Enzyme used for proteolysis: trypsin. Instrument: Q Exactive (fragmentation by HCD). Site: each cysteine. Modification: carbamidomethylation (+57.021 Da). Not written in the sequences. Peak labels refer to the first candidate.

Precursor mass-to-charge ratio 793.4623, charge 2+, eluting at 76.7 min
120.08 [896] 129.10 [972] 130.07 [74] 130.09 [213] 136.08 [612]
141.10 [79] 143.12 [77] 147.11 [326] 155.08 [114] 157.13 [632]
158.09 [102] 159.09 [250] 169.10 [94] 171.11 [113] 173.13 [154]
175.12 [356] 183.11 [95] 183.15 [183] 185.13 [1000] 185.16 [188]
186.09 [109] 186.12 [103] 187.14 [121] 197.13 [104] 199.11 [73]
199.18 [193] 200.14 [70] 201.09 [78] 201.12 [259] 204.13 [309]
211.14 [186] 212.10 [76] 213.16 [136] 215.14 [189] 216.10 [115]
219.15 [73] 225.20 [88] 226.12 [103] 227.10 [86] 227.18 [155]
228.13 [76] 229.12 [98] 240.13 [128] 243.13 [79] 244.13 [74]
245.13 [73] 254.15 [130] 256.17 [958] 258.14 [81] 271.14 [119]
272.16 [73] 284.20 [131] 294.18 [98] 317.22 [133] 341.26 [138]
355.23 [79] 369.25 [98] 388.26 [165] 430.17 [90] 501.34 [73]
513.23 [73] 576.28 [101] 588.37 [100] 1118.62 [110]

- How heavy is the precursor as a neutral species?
  Mass (neutral) 1584.910 Da, computed as (m/z − 1.00728) × 2.

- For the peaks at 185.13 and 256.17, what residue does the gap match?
  The step is 71.04; alanine (A) has residue mass 71.04 and matches it.

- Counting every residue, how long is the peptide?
  16 residues long.

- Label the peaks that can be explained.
  129.10 -> y1-H2O, 130.09 -> y1-NH3, 147.11 -> y1, 157.13 -> a2, 185.13 -> b2, 186.12 -> y2-H2O, 204.13 -> y2, 256.17 -> b3, 284.20 -> internal AIV, 317.22 -> y3, 341.26 -> a4, 355.23 -> internal LAIG, 369.25 -> b4, 388.26 -> y4, 501.34 -> y5, 588.37 -> y6, 1118.62 -> y11

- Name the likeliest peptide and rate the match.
  ALAIVSDSQLSLAIGK
Certainty: 0.99
Could also be: -

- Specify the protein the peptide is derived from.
  Transcription termination/antitermination protein NusA (nusA, Q73NP5), residues 309 to 324.